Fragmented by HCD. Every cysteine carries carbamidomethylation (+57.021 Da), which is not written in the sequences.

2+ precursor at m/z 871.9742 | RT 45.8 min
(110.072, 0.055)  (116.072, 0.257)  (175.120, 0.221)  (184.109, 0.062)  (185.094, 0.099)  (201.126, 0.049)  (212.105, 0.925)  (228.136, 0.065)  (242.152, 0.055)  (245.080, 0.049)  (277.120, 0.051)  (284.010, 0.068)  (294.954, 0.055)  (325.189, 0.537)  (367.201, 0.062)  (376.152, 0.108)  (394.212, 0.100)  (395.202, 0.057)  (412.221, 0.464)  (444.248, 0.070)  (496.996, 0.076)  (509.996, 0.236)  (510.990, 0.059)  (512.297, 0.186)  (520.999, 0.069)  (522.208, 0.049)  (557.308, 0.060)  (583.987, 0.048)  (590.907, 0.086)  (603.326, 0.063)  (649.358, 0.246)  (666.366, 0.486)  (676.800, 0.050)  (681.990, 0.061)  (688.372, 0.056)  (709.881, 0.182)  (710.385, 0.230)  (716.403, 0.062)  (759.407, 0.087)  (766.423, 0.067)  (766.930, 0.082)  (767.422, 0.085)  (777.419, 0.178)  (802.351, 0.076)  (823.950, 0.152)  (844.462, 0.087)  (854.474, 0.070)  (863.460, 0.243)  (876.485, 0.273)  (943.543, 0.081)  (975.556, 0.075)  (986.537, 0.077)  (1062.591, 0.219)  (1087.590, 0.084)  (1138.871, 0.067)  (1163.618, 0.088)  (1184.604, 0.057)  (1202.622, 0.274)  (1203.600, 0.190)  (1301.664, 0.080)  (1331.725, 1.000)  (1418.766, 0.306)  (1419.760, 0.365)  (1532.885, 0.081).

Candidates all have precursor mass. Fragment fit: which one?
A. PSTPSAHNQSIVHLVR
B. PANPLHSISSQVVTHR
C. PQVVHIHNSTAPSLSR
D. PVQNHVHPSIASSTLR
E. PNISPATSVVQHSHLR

Choice E (PNISPATSVVQHSHLR). Matched b and y ions per candidate: 2 for A, 3 for B, 6 for C, 4 for D and 15 for E.

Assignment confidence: confident
What each peak is: 110.072 is immonium H | 175.120 is y1+ | 184.109 is a2+ | 185.094 is int. SP | 201.126 is int. IS | 212.105 is b2+ | 228.136 is int. NI | 325.189 is b3+ | 394.212 is b4-H2O+ | 412.221 is b4+ | 512.297 is y4+ | 649.358 is y5+ | 666.366 is y12++ | 709.881 is y13++ | 710.385 is y13++ 13C | 759.407 is y6-H2O+ | 766.423 is y14++ | 766.930 is y14++ 13C | 777.419 is y6+ | 863.460 is precursor-NH3++ | 876.485 is y7+ | 975.556 is y8+ | 1062.591 is y9+ | 1301.664 is b13-NH3+ | 1331.725 is y12+ | 1418.766 is y13+ | 1419.760 is y13+ 13C